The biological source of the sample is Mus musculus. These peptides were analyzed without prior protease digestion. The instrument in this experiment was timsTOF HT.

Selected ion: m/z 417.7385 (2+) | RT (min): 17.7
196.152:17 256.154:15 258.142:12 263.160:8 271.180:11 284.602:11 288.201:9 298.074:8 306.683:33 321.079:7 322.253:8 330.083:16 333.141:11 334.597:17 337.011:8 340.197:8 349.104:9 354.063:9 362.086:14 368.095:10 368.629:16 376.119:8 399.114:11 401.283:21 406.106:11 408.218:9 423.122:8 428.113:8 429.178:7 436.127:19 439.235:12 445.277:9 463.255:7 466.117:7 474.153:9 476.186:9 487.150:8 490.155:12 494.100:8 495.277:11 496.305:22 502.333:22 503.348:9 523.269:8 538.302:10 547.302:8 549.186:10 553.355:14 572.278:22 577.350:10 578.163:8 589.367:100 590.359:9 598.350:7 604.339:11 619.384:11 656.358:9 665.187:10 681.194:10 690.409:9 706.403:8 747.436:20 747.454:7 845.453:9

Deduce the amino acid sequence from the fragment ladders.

The uncharged mass of the precursor at m/z 417.7385 (2+) is 833.462 Da.

y-ion series, C-terminus onward, starting at 19.018 (water plus a proton):
y2 288.201: +269.183 = maybe L/I + R; order not shown
y3 401.283: +113.082 = L/I
y4 502.333: +101.050 = T
y5 589.367: +87.034 = S
y6 690.409: +101.042 = T
y7 747.436: +57.027 = G
From the final y ion to the whole peptide (MH+): 87.03 = S

Reading, N- to C-terminus: SGTSTL{269.183} (unresolved stretches are given as masses). L = Leu or Ile.

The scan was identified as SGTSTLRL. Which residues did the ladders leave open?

269.183 = RL (calculated 269.185)
Whole peptide: calculated 833.461 Da, measured 833.462.

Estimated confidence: firm, 99%
Assignments: 271.180 = y2-NH3 | 288.201 = y2 | 333.141 = b4 | 401.283 = y3 | 502.333 = y4 | 589.367 = y5 | 690.409 = y6 | 747.436 = y7